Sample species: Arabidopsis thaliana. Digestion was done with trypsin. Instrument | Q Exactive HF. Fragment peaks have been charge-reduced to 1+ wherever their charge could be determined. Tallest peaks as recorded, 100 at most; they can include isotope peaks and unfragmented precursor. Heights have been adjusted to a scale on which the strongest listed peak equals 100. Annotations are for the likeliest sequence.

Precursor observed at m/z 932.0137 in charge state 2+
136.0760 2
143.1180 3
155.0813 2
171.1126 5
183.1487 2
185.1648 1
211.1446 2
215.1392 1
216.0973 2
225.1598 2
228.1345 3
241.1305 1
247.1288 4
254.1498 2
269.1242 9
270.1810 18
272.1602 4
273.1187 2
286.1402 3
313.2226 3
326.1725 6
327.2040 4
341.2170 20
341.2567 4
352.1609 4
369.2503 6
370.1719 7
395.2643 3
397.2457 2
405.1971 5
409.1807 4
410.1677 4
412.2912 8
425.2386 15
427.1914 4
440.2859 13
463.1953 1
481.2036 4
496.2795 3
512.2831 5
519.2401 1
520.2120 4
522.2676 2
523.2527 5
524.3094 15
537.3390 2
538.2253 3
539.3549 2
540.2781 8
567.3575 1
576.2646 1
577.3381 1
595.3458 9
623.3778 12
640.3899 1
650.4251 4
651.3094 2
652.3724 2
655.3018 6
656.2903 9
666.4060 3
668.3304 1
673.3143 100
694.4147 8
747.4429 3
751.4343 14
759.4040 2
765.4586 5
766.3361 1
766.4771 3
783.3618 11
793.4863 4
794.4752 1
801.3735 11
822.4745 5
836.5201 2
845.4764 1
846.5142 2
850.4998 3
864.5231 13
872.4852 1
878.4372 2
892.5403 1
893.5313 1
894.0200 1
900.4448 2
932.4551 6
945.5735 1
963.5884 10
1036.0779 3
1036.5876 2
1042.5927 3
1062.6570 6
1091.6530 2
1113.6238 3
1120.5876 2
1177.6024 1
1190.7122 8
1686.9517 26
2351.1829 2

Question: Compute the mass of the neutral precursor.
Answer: Computed: 1862.013 Da. Method: (m/z − 1.00728) × 2.

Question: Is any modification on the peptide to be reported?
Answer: The answer is no.

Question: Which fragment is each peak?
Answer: y2 at 247.1288; y4 at 405.1971; y5 at 519.2401; y6 at 576.2646; y7 at 673.3143; y8 at 801.3735; y9 at 900.4448; b3 at 270.1810; b4 at 369.2503; b5 at 440.2859; b6 at 537.3390; b7 at 650.4251; b8 at 765.4586; b9 at 864.5231; b10 at 963.5884; b11 at 1062.6570; b12 at 1190.7122; y3-H2O at 286.1402; y7-H2O at 655.3018; y7-NH3 at 656.2903; y8-H2O at 783.3618; b8-H2O at 747.4429; b9-H2O at 846.5142; b10-H2O at 945.5735; a4 at 341.2567; a5 at 412.2912; a9 at 836.5201; int(GL-CO) at 143.1180; int(PG) at 155.0813; int(GL) at 171.1126; int(PI-CO) at 183.1487; int(PI) at 211.1446; int(NT) at 216.0973; int(VQ) at 228.1345; int(TGL-H2O) at 254.1498; int(PGN) at 269.1242; int(TGL) at 272.1602; int(GNT) at 273.1187; int(PID) at 326.1725; int(VVQ) at 327.2040; int(GLVA) at 341.2170; int(PGNT) at 370.1719; int(PIDV) at 425.2386; int(PGNTG) at 427.1914; int(PIDVV) at 524.3094; int(PGNTGL) at 540.2781; int(PIDVVV) at 623.3778

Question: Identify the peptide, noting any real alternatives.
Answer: VGLVAPIDVVVQPGNTGLD (99%)

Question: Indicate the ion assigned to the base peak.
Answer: At m/z 673.3143 the ion is y7, which denotes the last 7 residues (PGNTGLD), charge 1+.

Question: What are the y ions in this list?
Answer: y2, y4, y5, y6, y7, y8 and y9.

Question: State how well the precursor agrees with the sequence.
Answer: Calculated m/z 932.0147 implies an error of -1.1 ppm.